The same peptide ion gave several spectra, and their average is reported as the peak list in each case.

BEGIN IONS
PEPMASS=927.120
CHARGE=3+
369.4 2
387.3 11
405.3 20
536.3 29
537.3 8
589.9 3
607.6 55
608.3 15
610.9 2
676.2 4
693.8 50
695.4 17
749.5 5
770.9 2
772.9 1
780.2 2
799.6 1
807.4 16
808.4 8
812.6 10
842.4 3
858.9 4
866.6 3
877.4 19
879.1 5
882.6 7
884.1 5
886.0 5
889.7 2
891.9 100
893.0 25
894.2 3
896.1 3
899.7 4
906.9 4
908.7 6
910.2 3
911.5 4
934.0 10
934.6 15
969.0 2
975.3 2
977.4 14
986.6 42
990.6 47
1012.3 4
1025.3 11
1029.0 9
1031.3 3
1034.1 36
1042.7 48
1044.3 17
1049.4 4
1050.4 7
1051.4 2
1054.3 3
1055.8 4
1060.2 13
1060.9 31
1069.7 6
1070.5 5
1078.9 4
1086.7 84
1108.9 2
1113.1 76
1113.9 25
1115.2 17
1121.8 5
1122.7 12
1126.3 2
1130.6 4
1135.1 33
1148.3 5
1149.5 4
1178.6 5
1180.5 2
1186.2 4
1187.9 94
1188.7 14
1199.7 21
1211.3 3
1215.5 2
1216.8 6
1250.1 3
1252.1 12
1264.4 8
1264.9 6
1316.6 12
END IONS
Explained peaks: {"y3-H2O": 387.3, "y3": 405.3, "y4": 536.3, "y4 13C": 537.3, "y5": 607.6, "b6-NH3": 695.4, "y7": 807.4, "y7 13C": 808.4, "b8": 882.6, "b21(2+)": 1122.7, "y10-H2O": 1130.6, "b22(2+)": 1187.9}
Best match: (+42.01)-DQIIEAVAAMSVM(+15.99)DVVELISAMEEK [toss-up, 50%] or (+42.01)-DQIIEAVAAM(+15.99)SVMDVVELISAMEEK [toss-up, 40%]
The site of the modification is ambiguous.
Taxon: Escherichia coli

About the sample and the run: Source species: Escherichia coli. Peptide fragmentation: CID. Fragments were measured at unit resolution, so match them within 0.5 m/z.